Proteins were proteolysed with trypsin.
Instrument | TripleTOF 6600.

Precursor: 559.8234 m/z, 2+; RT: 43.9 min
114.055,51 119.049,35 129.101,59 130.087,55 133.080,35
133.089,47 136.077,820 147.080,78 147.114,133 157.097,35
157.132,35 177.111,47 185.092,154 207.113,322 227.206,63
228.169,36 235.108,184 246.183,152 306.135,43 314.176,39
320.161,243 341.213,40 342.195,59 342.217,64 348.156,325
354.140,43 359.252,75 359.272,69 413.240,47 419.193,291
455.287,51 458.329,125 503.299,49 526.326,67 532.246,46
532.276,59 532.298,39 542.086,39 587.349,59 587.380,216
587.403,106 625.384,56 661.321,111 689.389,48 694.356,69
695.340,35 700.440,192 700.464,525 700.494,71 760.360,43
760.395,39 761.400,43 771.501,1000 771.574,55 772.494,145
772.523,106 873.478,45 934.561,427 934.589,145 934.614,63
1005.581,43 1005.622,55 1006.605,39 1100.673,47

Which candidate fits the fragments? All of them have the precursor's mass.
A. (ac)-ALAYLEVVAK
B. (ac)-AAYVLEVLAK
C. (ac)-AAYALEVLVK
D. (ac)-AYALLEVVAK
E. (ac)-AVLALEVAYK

Answer: C
Per candidate, the matched b and y ions number 4 for A, 8 for B, 18 for C, 6 for D and 4 for E.

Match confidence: confident
Fragment ions: 114.06 (b(1)), 129.10 (y(1)-H2O), 130.09 (y(1)-NH3), 136.08 (immonium Y), 147.11 (y(1)), 157.10 (a(2)), 185.09 (b(2)), 207.11 (int. AY-CO), 235.11 (int. AY), 246.18 (y(2)), 320.16 (a(3)), 342.22 (y(6)-NH3²⁺), 348.16 (b(3)), 359.27 (y(3)), 413.24 (int. ALEV), 419.19 (b(4)), 455.29 (int. LEVL), 458.33 (y(4)), 503.30 (y(9)²⁺), 532.28 (b(5)), 587.38 (y(5)), 661.32 (b(6)), 700.46 (y(6)), 760.40 (b(7)), 771.50 (y(7)), 873.48 (b(8)), 934.56 (y(8)), 1005.58 (y(9))